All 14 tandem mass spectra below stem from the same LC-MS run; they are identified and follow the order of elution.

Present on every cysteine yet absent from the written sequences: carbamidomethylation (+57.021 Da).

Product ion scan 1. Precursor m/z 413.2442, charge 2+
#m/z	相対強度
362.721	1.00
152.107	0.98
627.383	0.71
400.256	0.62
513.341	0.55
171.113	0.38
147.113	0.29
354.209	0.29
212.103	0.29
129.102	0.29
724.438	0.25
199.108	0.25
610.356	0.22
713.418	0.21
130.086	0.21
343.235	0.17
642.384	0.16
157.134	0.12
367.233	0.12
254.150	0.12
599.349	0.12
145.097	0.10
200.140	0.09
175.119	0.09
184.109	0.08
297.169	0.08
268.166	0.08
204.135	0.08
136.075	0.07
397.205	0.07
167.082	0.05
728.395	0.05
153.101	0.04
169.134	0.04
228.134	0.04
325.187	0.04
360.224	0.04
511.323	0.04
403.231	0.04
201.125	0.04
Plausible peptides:
1) TPNLGK[Crotonyl]K, secure
Cleavages seen: 6 of 6
Protein's organism: Escherichia coli
Stretches of unproven order: none
Interpreted peaks: 129.102 (y1-H2O+), 130.086 (y1-NH3+), 147.113 (y1+), 171.113 (a2+), 184.109 (internal PN-CO), 199.108 (b2+), 200.140 (internal NL-CO), 212.103 (internal PN), 228.134 (internal NL), 254.150 (internal GK[Crotonyl]), 325.187 (internal PNL), 343.235 (y2+), 354.209 (y6-NH3++), 362.721 (y6++), 367.233 (internal LGK[Crotonyl]), 400.256 (y3+), 513.341 (y4+), 610.356 (y5-NH3+), 627.383 (y5+), 724.438 (y6+)

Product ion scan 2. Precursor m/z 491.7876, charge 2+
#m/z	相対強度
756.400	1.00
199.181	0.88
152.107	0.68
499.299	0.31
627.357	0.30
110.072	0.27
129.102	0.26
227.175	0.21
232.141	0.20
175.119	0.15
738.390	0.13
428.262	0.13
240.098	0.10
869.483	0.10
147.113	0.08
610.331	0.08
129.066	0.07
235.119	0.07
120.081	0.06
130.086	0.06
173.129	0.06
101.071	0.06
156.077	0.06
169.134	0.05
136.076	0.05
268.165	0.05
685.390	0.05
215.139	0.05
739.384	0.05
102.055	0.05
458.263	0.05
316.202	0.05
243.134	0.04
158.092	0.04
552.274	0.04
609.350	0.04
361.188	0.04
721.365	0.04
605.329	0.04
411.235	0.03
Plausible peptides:
1) LIEQAK[Crotonyl]GR, secure
Cleavages seen: 7 of 7
Protein's organism: Escherichia coli
Stretches of unproven order: none
Interpreted peaks: 101.071 (imm. Q), 102.055 (imm. E), 158.092 (y1-NH3+), 175.119 (y1+), 199.181 (a2+), 215.139 (internal IE-CO), 227.175 (b2+), 232.141 (y2+), 243.134 (internal IE), 268.165 (internal AK[Crotonyl]), 411.235 (y3-NH3+), 428.262 (y3+), 499.299 (y4+), 610.331 (y5-NH3+), 627.357 (y5+), 738.390 (y6-H2O+), 756.400 (y6+), 869.483 (y7+)

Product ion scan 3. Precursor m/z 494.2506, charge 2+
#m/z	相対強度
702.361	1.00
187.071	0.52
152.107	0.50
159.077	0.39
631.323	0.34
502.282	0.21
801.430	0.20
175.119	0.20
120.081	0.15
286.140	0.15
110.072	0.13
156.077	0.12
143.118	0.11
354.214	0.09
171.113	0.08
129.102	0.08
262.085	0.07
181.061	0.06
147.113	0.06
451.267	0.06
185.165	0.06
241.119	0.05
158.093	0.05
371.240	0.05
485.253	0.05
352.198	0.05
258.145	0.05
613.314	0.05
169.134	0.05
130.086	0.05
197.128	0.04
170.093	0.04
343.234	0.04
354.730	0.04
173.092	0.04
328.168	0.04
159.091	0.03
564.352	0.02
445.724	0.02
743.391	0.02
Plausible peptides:
1) DAVAEMK[Crotonyl]R, secure
Cleavages seen: 6 of 7
Protein's organism: Escherichia coli
Stretches of unproven order: D1-A2
Interpreted peaks: 143.118 (internal AV-CO), 158.093 (y1-NH3+), 159.077 (a2+), 171.113 (internal AV), 175.119 (y1+), 187.071 (b2+), 258.145 (a3+), 286.140 (b3+), 328.168 (internal MK[Crotonyl]), 354.214 (y2-NH3+), 371.240 (y2+), 502.282 (y3+), 613.314 (y4-H2O+), 631.323 (y4+), 702.361 (y5+), 801.430 (y6+)

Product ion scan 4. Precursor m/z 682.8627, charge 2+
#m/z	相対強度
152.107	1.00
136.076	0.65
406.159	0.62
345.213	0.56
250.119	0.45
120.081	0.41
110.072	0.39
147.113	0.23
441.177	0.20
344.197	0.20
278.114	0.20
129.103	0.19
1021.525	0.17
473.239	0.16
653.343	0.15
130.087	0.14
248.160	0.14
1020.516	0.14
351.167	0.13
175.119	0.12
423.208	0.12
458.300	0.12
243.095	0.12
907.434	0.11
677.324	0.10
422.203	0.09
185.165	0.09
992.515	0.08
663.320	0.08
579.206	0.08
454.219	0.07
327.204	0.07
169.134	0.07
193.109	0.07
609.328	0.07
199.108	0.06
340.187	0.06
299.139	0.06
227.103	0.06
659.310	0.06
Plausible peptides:
1) FK[Crotonyl]EAHPEIPTK, secure
Cleavages seen: 7 of 10
Protein's organism: Escherichia coli
Stretches of unproven order: A4-E7
Interpreted peaks: 110.072 (imm. H), 120.081 (imm. F), 129.103 (y1-H2O+), 130.087 (y1-NH3+), 147.113 (y1+), 248.160 (y2+), 327.204 (y3-H2O+), 340.187 (internal PEI), 344.197 (b2+), 345.213 (y3+), 454.219 (b7++), 458.300 (y4+), 473.239 (b3+), 609.328 (y10++), 663.320 (b5-H2O+), 907.434 (b7+), 992.515 (a8+), 1020.516 (b8+), 1021.525 (y9+)

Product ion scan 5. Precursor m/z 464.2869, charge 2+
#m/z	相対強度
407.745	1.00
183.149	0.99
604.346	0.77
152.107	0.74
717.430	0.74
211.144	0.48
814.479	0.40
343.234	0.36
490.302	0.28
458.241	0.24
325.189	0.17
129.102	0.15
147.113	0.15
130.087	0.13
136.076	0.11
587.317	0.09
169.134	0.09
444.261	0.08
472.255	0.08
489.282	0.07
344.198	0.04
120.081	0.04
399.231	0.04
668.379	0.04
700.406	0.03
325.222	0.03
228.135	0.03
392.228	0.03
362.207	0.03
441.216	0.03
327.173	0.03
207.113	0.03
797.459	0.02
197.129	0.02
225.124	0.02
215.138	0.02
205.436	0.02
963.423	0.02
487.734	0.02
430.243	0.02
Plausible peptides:
1) LPLNFK[Crotonyl]K, secure
Cleavages seen: 6 of 6
Protein's organism: Escherichia coli
Stretches of unproven order: none
Interpreted peaks: 120.081 (imm. F), 129.102 (y1-H2O+), 130.087 (y1-NH3+), 147.113 (y1+), 183.149 (a2+), 211.144 (b2+), 228.135 (internal LN), 325.189 (internal PLN), 325.222 (y2-H2O+), 343.234 (y2+), 344.198 (internal FK[Crotonyl]), 399.231 (y6-NH3++), 407.745 (y6++), 458.241 (internal NFK[Crotonyl]), 472.255 (internal PLNF), 490.302 (y3+), 587.317 (y4-NH3+), 604.346 (y4+), 668.379 (internal PLNFK[Crotonyl]), 700.406 (y5-NH3+), 717.430 (y5+), 797.459 (y6-NH3+), 814.479 (y6+)

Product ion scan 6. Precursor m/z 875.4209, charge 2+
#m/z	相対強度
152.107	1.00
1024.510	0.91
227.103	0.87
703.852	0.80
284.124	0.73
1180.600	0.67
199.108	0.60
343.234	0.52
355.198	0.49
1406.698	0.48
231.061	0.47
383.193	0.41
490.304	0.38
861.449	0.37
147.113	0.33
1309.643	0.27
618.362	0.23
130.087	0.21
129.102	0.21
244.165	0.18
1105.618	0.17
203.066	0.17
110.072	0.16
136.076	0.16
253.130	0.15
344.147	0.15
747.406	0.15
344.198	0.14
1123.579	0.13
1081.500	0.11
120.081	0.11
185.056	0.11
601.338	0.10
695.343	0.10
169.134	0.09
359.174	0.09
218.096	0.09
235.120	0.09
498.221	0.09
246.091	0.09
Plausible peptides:
1) DDLPEGVYNEQFK[Crotonyl]K, secure
Cleavages seen: 12 of 13
Protein's organism: Escherichia coli
Stretches of unproven order: none
Interpreted peaks: 120.081 (imm. F), 129.102 (y1-H2O+), 130.087 (y1-NH3+), 136.076 (imm. Y), 147.113 (y1+), 199.108 (internal PE-CO), 203.066 (a2+), 227.103 (internal PE), 231.061 (b2+), 284.124 (internal PEG), 343.234 (y2+), 344.147 (b3+), 344.198 (internal FK[Crotonyl]), 383.193 (internal PEGV), 490.304 (y3+), 601.338 (y4-NH3+), 618.362 (y4+), 695.343 (y11-NH3++), 703.852 (y11++), 747.406 (y5+), 861.449 (y6+), 1024.510 (y7+), 1123.579 (y8+), 1180.600 (y9+), 1309.643 (y10+), 1406.698 (y11+)

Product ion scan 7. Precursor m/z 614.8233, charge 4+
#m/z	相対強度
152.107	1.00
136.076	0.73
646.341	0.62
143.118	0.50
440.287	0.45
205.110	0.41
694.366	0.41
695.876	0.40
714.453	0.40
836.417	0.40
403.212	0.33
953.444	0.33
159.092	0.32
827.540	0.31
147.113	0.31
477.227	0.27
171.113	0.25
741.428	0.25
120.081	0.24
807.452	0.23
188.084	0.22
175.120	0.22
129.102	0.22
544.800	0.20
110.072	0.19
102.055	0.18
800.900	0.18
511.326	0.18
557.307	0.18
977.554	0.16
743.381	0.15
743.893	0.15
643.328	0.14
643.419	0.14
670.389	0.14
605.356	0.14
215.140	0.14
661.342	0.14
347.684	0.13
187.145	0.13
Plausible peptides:
1) SHHISVYEIVGEQGLLHEK[Crotonyl]GR, probable
Cleavages seen: 9 of 20
Protein's organism: Escherichia coli
Stretches of unproven order: S1-V6, Y7-E8, G11-Q13, G14-L15, E18-G20
Interpreted peaks: 102.055 (imm. E), 110.072 (imm. H), 136.076 (imm. Y), 175.120 (y1+), 347.684 (y5++), 477.227 (b8++), 544.800 (y9-NH3++), 557.307 (y4+), 643.328 (b6-H2O+), 646.341 (y11++), 661.342 (b6+), 694.366 (y5+), 695.876 (y12++), 743.893 (y13-NH3++), 807.452 (y6+), 953.444 (b8+), 977.554 (y8+)

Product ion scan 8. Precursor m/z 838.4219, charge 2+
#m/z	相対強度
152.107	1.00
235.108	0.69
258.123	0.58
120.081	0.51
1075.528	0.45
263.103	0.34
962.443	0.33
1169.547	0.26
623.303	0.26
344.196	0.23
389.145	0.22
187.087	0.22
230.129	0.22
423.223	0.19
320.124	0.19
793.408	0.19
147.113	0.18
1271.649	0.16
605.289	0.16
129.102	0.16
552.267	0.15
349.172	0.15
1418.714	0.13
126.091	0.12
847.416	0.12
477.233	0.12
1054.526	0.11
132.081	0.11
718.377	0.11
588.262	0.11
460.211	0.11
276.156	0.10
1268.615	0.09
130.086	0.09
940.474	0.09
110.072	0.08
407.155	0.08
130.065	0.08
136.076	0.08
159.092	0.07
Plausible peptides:
1) AWFK[Crotonyl]LDEIQQSDK, secure
Cleavages seen: 10 of 12
Protein's organism: Escherichia coli
Stretches of unproven order: A1-W2, S11-D12
Interpreted peaks: 120.081 (imm. F), 129.102 (y1-H2O+), 130.086 (y1-NH3+), 147.113 (y1+), 159.092 (imm. W), 230.129 (a2+), 258.123 (b2+), 344.196 (internal FK[Crotonyl]), 349.172 (y3+), 477.233 (y4+), 588.262 (y5-NH3+), 605.289 (y5+), 718.377 (y6+), 847.416 (y7+), 962.443 (y8+), 1054.526 (b8-NH3+), 1075.528 (y9+), 1271.649 (y10+), 1418.714 (y11+)

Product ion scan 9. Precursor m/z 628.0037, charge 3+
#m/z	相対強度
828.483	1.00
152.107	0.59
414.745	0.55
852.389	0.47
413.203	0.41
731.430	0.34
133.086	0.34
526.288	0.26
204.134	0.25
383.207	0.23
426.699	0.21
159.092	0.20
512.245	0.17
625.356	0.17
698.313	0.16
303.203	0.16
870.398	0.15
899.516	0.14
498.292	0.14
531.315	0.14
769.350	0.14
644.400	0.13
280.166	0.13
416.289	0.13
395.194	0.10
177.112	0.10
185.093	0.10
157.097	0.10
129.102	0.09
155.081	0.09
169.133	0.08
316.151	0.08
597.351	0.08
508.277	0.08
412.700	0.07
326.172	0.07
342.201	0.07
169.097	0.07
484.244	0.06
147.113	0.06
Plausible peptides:
1) WK[Crotonyl]EGEATLAPSLDLVGK, secure
Cleavages seen: 14 of 16
Protein's organism: Escherichia coli
Stretches of unproven order: W1-K2, G4-E5
Interpreted peaks: 129.102 (y1-H2O+), 147.113 (y1+), 152.107 (y3++), 157.097 (internal VG), 159.092 (imm. W), 169.097 (internal AP), 185.093 (internal PS), 204.134 (y2+), 303.203 (y3+), 316.151 (internal SLD), 326.172 (internal K[Crotonyl]E), 342.201 (internal LDL), 383.207 (b2+), 413.203 (internal PSLD), 414.745 (y8++), 416.289 (y4+), 426.699 (b7-H2O++), 498.292 (y10-NH3++), 512.245 (b3+), 526.288 (internal PSLDL), 531.315 (y5+), 625.356 (internal PSLDLV), 644.400 (y6+), 698.313 (b5+), 731.430 (y7+), 769.350 (b6+), 828.483 (y8+), 852.389 (b7-H2O+), 870.398 (b7+), 899.516 (y9+)

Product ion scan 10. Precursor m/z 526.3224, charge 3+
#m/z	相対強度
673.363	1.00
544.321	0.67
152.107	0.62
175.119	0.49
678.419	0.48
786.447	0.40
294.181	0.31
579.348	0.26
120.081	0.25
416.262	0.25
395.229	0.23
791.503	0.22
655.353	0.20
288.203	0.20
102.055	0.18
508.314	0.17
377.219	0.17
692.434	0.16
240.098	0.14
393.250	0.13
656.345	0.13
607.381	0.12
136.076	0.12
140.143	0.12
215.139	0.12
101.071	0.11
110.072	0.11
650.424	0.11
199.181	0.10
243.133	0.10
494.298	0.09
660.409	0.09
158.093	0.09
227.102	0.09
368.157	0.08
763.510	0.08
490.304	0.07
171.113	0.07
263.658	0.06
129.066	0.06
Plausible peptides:
1) VPK[Crotonyl]TLALLEQQLR, probable
Cleavages seen: 10 of 12
Protein's organism: Escherichia coli
Stretches of unproven order: V1-K3
Interpreted peaks: 101.071 (imm. Q), 102.055 (imm. E), 158.093 (y1-NH3+), 175.119 (y1+), 215.139 (internal TL), 243.133 (internal LE), 288.203 (y2+), 294.181 (internal PK[Crotonyl]), 377.219 (internal PK[Crotonyl]T-H2O), 393.250 (b3+), 395.229 (internal PK[Crotonyl]T), 416.262 (y3+), 494.298 (b4+), 508.314 (b9-H2O++), 544.321 (y4+), 579.348 (internal PK[Crotonyl]TLA), 607.381 (b5+), 650.424 (a6+), 655.353 (y5-H2O+), 660.409 (b6-H2O+), 673.363 (y5+), 678.419 (b6+), 692.434 (internal PK[Crotonyl]TLAL), 763.510 (a7+), 786.447 (y6+), 791.503 (b7+)

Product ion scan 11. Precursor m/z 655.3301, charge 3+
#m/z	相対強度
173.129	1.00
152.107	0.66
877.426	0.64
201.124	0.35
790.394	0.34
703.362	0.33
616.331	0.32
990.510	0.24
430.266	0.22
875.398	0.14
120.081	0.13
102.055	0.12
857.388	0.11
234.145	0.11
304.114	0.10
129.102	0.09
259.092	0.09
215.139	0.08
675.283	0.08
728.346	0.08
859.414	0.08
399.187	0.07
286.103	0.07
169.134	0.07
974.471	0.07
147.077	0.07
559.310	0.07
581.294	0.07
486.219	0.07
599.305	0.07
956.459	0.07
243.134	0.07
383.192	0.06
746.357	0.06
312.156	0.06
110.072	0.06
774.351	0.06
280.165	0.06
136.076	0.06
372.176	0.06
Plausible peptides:
1) SLSDTLEEVLSSSGEK[Crotonyl]SK, secure
Cleavages seen: 11 of 17
Protein's organism: Escherichia coli
Stretches of unproven order: S1-L2, S3-E7, S17-K18
Interpreted peaks: 102.055 (imm. E), 129.102 (y1-H2O+), 173.129 (a2+), 201.124 (b2+), 215.139 (internal TL), 234.145 (y2+), 243.134 (internal LE), 259.092 (internal EE), 286.103 (internal SDT-H2O), 304.114 (internal SDT), 372.176 (internal LEE), 383.192 (internal GEK[Crotonyl]), 430.266 (y3+), 486.219 (b5-H2O+), 559.310 (y4+), 599.305 (b6-H2O+), 616.331 (y5+), 703.362 (y6+), 728.346 (b7-H2O+), 746.357 (b7+), 790.394 (y7+), 857.388 (b8-H2O+), 859.414 (y8-H2O+), 875.398 (b8+), 877.426 (y8+), 956.459 (b9-H2O+), 974.471 (b9+), 990.510 (y9+)

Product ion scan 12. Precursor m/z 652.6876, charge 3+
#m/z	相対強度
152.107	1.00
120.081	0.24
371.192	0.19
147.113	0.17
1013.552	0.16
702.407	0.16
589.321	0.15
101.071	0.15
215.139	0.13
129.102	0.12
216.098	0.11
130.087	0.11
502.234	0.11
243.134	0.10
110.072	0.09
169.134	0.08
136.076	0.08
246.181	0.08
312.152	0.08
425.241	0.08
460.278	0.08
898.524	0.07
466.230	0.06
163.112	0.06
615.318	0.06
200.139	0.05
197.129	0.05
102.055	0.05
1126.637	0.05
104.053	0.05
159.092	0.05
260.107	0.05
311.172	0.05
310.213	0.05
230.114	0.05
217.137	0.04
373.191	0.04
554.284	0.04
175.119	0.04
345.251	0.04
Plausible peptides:
1) LEQMISQIDK[Crotonyl]LEDVVK, probable
Cleavages seen: 13 of 15
Protein's organism: Escherichia coli
Stretches of unproven order: L1-E2, S6-Q7
Interpreted peaks: 101.071 (imm. Q), 102.055 (imm. E), 104.053 (imm. M), 129.102 (y1-H2O+), 130.087 (y1-NH3+), 147.113 (y1+), 215.139 (a2+), 243.134 (b2+), 246.181 (y2+), 345.251 (y3+), 371.192 (b3+), 373.191 (internal QMI), 425.241 (internal IDK[Crotonyl]), 460.278 (y4+), 502.234 (b4+), 554.284 (internal DK[Crotonyl]LE), 589.321 (y5+), 615.318 (b5+), 702.407 (y6+), 898.524 (y7+), 1013.552 (y8+), 1126.637 (y9+)

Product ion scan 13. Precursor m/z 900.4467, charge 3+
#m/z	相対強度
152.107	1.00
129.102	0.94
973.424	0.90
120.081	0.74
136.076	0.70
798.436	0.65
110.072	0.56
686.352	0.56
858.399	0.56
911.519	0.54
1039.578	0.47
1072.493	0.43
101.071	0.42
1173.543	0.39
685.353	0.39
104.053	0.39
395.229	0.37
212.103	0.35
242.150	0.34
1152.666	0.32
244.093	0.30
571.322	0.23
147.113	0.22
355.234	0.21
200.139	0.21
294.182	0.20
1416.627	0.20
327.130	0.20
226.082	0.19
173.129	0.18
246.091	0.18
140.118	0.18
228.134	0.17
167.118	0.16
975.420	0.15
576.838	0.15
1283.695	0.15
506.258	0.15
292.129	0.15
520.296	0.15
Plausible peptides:
1) KDTSGK[Crotonyl]LIQLMNETVDGDYQTFK, probable
2) K[Crotonyl]DTSGKLIQLMNETVDGDYQTFK, outside chance
Cleavages seen: 14 of 22
Protein's organism: Escherichia coli
Stretches of unproven order: K1-K6, N12-E13, G17-D18, Y19-Q20
Interpreted peaks for the first candidate: 101.071 (imm. Q), 104.053 (imm. M), 120.081 (imm. F), 129.102 (y1-H2O+), 136.076 (imm. Y), 147.113 (y1+), 226.082 (internal NE-H2O), 242.150 (internal IQ), 244.093 (internal NE), 246.091 (internal MN), 292.129 (internal YQ), 294.182 (y2+), 355.234 (internal LIQ), 395.229 (y3+), 506.258 (y4-NH3+), 520.296 (b9++), 576.838 (b10++), 685.353 (b6+), 686.352 (y5+), 798.436 (b7+), 858.399 (y7+), 911.519 (b8+), 973.424 (y8+), 1039.578 (b9+), 1072.493 (y9+), 1152.666 (b10+), 1173.543 (y10+), 1283.695 (b11+), 1416.627 (y12+)

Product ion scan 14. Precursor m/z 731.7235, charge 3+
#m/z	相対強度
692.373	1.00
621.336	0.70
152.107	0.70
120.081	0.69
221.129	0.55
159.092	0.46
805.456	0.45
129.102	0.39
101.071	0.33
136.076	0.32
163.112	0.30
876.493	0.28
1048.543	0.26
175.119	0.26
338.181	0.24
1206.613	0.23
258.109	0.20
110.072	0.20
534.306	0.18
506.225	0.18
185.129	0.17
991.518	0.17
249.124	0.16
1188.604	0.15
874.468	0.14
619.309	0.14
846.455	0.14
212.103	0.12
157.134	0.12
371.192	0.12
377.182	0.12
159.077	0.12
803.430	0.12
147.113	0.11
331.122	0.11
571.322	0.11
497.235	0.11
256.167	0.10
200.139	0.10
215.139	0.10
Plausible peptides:
1) TFQEILAALGTGDALASK[Crotonyl]YR, secure
Cleavages seen: 16 of 19
Protein's organism: Escherichia coli
Stretches of unproven order: T1-F2, L6-A7, G10-T11
Interpreted peaks: 101.071 (imm. Q), 120.081 (imm. F), 136.076 (imm. Y), 157.134 (internal LA-CO), 159.077 (internal GT), 175.119 (y1+), 185.129 (internal LA), 221.129 (a2+), 249.124 (b2+), 256.167 (internal LAA), 258.109 (internal QE), 338.181 (y2+), 371.192 (internal QEI), 377.182 (b3+), 506.225 (b4+), 534.306 (y3+), 619.309 (b5+), 621.336 (y4+), 692.373 (y5+), 803.430 (b7+), 805.456 (y6+), 874.468 (b8+), 876.493 (y7+), 991.518 (y8+), 1048.543 (y9+), 1188.604 (y11-H2O+), 1206.613 (y11+)

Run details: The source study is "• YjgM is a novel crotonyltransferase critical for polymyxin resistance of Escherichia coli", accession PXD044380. Species: Escherichia coli. The study asks whether lysine crotonylation occurs in Escherichia coli and how the crotonyltransferase YjgM affects polymyxin resistance through crotonylation of PmrA. Crotonylated peptides were enriched from whole-cell protein digests and analysed by LC-MS/MS. Only one wild-type run is deposited here. The sample: material: whole-cell protein; genotype: wild type; extract: crotonyl-lysine peptide enrichment. Proteolysis was carried out with trypsin. Mass spectrometer: Q Exactive. Fragmentation method: HCD.